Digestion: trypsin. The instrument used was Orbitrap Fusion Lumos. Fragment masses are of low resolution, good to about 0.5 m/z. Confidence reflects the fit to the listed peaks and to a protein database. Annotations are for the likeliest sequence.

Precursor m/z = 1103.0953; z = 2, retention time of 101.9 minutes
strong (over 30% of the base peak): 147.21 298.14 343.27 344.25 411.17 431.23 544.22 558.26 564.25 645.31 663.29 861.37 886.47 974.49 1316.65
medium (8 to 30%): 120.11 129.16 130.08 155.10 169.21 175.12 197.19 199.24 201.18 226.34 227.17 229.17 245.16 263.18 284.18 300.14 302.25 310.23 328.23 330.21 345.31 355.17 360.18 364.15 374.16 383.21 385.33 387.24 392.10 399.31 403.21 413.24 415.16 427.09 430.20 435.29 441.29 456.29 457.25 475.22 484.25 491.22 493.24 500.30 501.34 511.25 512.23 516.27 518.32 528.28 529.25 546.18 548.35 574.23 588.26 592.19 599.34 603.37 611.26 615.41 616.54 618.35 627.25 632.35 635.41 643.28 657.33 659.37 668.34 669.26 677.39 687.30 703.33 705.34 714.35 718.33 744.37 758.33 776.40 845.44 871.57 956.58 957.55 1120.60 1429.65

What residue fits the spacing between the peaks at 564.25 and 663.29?
The observed gap, 99.04, agrees with the residue mass of valine (V), 99.07.

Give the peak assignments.
m/z 120.11: immonium F
m/z 129.16: y1-H2O
m/z 130.08: y1-NH3
m/z 147.21: y1
m/z 155.10: b2-H2O
m/z 229.17: y2-NH3
m/z 302.25: b3-H2O
m/z 343.27: y3
m/z 435.29: b4
m/z 456.29: y4
m/z 546.18: b5-H2O
m/z 564.25: b5
m/z 603.37: y5
m/z 635.41: a6
m/z 645.31: b6-H2O
m/z 663.29: b6
m/z 718.33: y6
m/z 758.33: b7-H2O
m/z 776.40: b7
m/z 871.57: b8-H2O
m/z 886.47: y8
m/z 957.55: y9
m/z 1120.60: y10
m/z 1316.65: y12

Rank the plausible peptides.
ATFDEVILPVYAPADFIPVK (very strong)